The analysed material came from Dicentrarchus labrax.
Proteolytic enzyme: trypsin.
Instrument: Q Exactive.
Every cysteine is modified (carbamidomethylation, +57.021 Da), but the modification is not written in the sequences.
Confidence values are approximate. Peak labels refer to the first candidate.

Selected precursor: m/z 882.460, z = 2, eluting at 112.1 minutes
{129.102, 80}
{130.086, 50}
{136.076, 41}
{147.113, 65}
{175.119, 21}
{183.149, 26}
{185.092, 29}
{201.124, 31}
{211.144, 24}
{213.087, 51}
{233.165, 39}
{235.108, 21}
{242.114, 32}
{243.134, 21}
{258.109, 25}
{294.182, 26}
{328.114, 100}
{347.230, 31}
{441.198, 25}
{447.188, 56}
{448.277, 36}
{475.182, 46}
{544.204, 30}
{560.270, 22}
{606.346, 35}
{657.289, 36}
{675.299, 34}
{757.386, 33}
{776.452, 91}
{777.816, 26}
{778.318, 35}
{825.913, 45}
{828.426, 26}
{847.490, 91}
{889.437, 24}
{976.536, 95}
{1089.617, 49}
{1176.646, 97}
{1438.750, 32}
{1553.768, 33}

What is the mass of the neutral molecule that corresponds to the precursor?
It is 1762.905 Da, since (m/z − 1.00728) × 2 gives that value.

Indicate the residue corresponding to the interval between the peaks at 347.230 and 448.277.
The step is 101.047; threonine (T) has residue mass 101.048 and matches it.

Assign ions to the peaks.
- 129.10: y1-18
- 130.09: y1-17
- 147.11: y1
- 183.15: a2
- 185.09: internal-PD-28
- 201.12: internal-SL
- 211.14: b2
- 213.09: internal-PD
- 235.11: internal-FS
- 243.13: internal-LE
- 258.11: internal-EAG
- 328.11: internal-PDD
- 347.23: y3
- 441.20: b4
- 448.28: y4
- 475.18: internal-PDDF
- 606.35: y6
- 657.29: b6-18
- 675.30: b6
- 776.45: y8
- 825.91: y16^2
- 847.49: y9
- 976.54: y10
- 1089.62: y11
- 1176.65: y12
- 1438.75: y14
- 1553.77: y15

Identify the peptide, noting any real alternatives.
IPDDFSLEAGLSATTVK
How sure: confident
Alternative assignments: nothing close

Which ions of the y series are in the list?
y1, y3, y4, y6, y8, y9, y10, y11, y12, y14, y15 and y16.

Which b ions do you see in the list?
b2, b4 and b6.